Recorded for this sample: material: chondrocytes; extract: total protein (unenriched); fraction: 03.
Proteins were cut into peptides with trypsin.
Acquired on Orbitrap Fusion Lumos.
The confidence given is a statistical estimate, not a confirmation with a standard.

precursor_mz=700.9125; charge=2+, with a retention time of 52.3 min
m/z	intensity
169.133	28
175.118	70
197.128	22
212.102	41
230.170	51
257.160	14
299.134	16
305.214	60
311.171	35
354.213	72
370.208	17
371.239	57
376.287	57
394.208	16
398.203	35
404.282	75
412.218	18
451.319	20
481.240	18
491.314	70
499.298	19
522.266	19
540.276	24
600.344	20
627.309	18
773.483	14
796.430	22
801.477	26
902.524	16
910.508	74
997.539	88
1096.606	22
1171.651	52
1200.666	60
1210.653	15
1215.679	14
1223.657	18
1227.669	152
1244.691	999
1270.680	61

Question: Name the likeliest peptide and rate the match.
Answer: (+304.21)-VSPNVTQPVR
Posterior probability: 0.99

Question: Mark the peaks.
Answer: 175.118 = y1, 257.160 = y2-NH3, 299.134 = internal SPN, 305.214 = whole tag, 311.171 = internal PNV, 354.213 = y3-NH3, 371.239 = y3, 376.287 = a1, 398.203 = internal SPNV, 404.282 = b1, 412.218 = internal PNVT, 491.314 = b2, 499.298 = y4, 540.276 = internal PNVTQ, 600.344 = y5, 773.483 = a5, 796.430 = y7-NH3, 801.477 = b5, 902.524 = b6, 910.508 = y8, 997.539 = y9

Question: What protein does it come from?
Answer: Polynucleotide 5'-hydroxyl-kinase NOL9 (Nol9, Q3TZX8), residues 127 to 136.

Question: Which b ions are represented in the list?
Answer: b1, b2, b5 and b6.